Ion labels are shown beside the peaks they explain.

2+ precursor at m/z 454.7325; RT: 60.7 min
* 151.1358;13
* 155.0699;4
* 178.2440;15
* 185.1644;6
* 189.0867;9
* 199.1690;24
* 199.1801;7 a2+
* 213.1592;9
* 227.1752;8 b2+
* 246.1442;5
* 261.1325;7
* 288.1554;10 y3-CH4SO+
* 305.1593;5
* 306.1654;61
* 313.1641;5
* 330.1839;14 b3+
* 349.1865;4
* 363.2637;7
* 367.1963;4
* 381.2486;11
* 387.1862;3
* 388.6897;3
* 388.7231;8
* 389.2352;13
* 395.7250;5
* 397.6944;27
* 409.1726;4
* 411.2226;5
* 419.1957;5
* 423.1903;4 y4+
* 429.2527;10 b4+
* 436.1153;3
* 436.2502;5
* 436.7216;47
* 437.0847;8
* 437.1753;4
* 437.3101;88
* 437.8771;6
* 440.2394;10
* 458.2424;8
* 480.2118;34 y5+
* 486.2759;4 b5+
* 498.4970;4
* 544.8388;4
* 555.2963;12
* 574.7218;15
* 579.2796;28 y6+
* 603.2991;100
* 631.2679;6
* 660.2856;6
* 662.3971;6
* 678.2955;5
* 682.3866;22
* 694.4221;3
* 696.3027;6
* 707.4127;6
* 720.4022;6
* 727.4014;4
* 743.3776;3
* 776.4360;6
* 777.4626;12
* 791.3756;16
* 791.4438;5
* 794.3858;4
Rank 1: LLCVGASVM(ox) (0.90)
Modified residues: oxidation on M9; Precursor mass error: -0.3 ppm; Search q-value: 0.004; Taxon: Homo sapiens; Measured neutral mass: 907.450 Da; Order not fixed by the main ion series: A6-M9

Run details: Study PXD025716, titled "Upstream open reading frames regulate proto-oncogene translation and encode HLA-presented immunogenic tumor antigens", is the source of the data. Derived from Homo sapiens. Experimental condition: material: CD34-enriched hematopoietic progenitor cells from mobilized blood; clinical group: benign (no hematological malignancy); extract: HLA class I peptides (W6/32 immunoaffinity); method: nano-LC-MS/MS, Orbitrap Fusion Lumos, CID, positive. Digestion protocol: none (no protease). The technique used to fragment the peptides was CID.